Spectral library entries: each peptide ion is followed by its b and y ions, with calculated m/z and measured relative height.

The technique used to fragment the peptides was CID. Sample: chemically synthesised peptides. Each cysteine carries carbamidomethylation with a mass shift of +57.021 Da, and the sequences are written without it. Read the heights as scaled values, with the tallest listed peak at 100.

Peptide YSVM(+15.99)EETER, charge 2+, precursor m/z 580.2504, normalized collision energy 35
455.20 | 100.0 <y7^2>
810.33 | 87.0 <y6>
663.29 | 59.0 <y5>
909.40 | 44.0 <y7>
405.21 | 39.0 <y3>
534.25 | 32.0 <y4>
497.21 | 24.0 <b4>
996.43 | 22.0 <y8>
332.15 | 21.0 <y5^2>
498.72 | 16.0 <y8^2>
251.10 | 12.0 <b2>
304.16 | 9.0 <y2>
985.38 | 8.0 <b8>
175.12 | 7.0 <y1>
626.25 | 6.0 <b5>
267.63 | 5.0 <y4^2>
755.29 | 5.0 <b6>
350.17 | 4.0 <b3>
856.34 | 3.0 <b7>

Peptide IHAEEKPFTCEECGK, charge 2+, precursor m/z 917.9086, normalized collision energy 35
1127.45 | 100.0 <y9>
792.84 | 27.0 <y13^2>
861.37 | 23.0 <y14^2>
580.27 | 22.0 <b5>
1255.54 | 21.0 <y10>
708.37 | 20.0 <b6>
1584.67 | 17.0 <y13>
1384.59 | 11.0 <y11>
883.33 | 10.0 <y7>
1513.63 | 9.0 <y12>
322.19 | 8.0 <b3>
451.23 | 8.0 <b4>
1471.65 | 8.0 <b12>
782.28 | 7.0 <y6>
1342.61 | 6.0 <b11>
364.16 | 5.0 <y3>
952.49 | 5.0 <b8>
493.21 | 4.0 <y4>
816.35 | 4.0 <b13^2>
844.86 | 4.0 <b14^2>
1030.40 | 4.0 <y8>
1053.54 | 4.0 <b9>
622.25 | 3.0 <y5>
1213.57 | 3.0 <b10>
628.28 | 1.0 <y10^2>
692.80 | 1.0 <y11^2>
736.33 | 1.0 <b12^2>
805.42 | 1.0 <b7>
1631.68 | 1.0 <b13>

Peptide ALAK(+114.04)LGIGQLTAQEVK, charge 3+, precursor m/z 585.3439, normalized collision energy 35
785.45 | 100.0 <y14^2>
675.37 | 69.0 <y6>
572.32 | 55.0 <y11^2>
574.32 | 52.0 <y5>
540.33 | 42.0 <b10^2>
611.39 | 28.0 <b5>
628.86 | 27.0 <y12^2>
804.46 | 27.0 <b15^2>
749.93 | 24.0 <y13^2>
487.27 | 23.0 <y9^2>
483.79 | 20.0 <b9^2>
788.45 | 19.0 <y7>
498.30 | 18.0 <b4>
781.49 | 18.0 <b7>
543.81 | 17.0 <y10^2>
375.22 | 16.0 <y3>
503.28 | 14.0 <y4>
754.93 | 14.0 <b14^2>
185.13 | 10.0 <b2>
394.73 | 10.0 <y7^2>
668.41 | 10.0 <b6>
458.76 | 9.0 <y8^2>
966.57 | 9.0 <b9>
690.40 | 8.0 <b13^2>
626.37 | 7.0 <b12^2>
246.18 | 6.0 <y2>
256.17 | 6.0 <b3>
838.51 | 6.0 <b8>
338.19 | 5.0 <y6^2>
916.51 | 5.0 <y8>
287.66 | 4.0 <y5^2>
841.99 | 4.0 <y15^2>
419.76 | 3.0 <b8^2>
391.25 | 2.0 <b7^2>
590.86 | 2.0 <b11^2>
973.53 | 2.0 <y9>
1079.66 | 2.0 <b10>

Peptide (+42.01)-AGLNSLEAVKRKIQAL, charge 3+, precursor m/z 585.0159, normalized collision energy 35
735.44 | 100.0 <y13^2>
820.50 | 47.0 <y15^2>
678.42 | 25.0 <y12^2>
727.36 | 8.0 <b7>
811.47 | 7.0 <b15^2>
634.91 | 6.0 <y11^2>
791.99 | 6.0 <y14^2>
284.16 | 4.0 <b3>
485.24 | 2.0 <b5>
513.84 | 2.0 <y9^2>
578.36 | 2.0 <y10^2>
775.95 | 1.0 <b14^2>

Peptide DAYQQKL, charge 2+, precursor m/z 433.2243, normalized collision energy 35
679.38 | 100.0 <y5>
340.19 | 77.0 <y5^2>
516.31 | 58.0 <y4>
734.35 | 57.0 <b6>
187.07 | 41.0 <b2>
350.13 | 36.0 <b3>
367.68 | 36.0 <b6^2>
388.26 | 33.0 <y3>
606.25 | 30.0 <b5>
260.20 | 20.0 <y2>
478.19 | 14.0 <b4>
132.10 | 13.0 <y1>
375.71 | 11.0 <y6^2>
258.66 | 1.0 <y4^2>

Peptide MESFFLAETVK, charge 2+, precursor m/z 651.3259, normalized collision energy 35
1041.56 | 100.0 <y9>
642.26 | 70.0 <b5>
807.46 | 55.0 <y7>
547.31 | 39.0 <y5>
660.39 | 35.0 <y6>
261.09 | 34.0 <b2>
476.27 | 27.0 <y4>
477.77 | 23.0 <y8^2>
954.53 | 21.0 <y8>
955.42 | 17.0 <b8>
348.12 | 13.0 <b3>
755.34 | 11.0 <b6>
826.38 | 11.0 <b7>
347.23 | 10.0 <y3>
1170.60 | 9.0 <y10>
495.19 | 7.0 <b4>
521.28 | 3.0 <y9^2>
246.18 | 2.0 <y2>
1056.47 | 2.0 <b9>
1155.54 | 2.0 <b10>

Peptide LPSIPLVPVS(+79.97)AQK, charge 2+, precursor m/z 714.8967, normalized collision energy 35
1018.53 | 100.0 <y9>
411.26 | 37.0 <b4>
921.48 | 24.0 <y8>
612.28 | 20.0 <y5>
658.35 | 16.0 <y12^2>
298.18 | 15.0 <b3>
509.77 | 15.0 <y9^2>
621.40 | 15.0 <b6>
808.40 | 10.0 <y7>
609.83 | 6.0 <y11^2>
720.47 | 6.0 <b7>
346.21 | 5.0 <y3>
513.21 | 4.0 <y4>
916.59 | 4.0 <b9>
1218.65 | 4.0 <y11>
211.14 | 3.0 <b2>
461.24 | 3.0 <y8^2>
355.17 | 2.0 <y6^2>
508.31 | 2.0 <b5>
566.31 | 2.0 <y10^2>
709.33 | 2.0 <y6>
1131.62 | 2.0 <y10>
1282.68 | 2.0 <b12>
817.52 | 1.0 <b8>

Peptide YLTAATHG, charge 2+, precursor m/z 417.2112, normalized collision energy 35
557.27 | 100.0 <y6>
277.15 | 45.0 <b2>
456.22 | 12.0 <y5>
378.20 | 9.0 <b3>
385.18 | 8.0 <y4>
379.70 | 5.0 <b7^2>
279.14 | 2.0 <y6^2>
314.15 | 2.0 <y3>
449.24 | 2.0 <b4>
670.35 | 2.0 <y7>
520.28 | 1.0 <b5>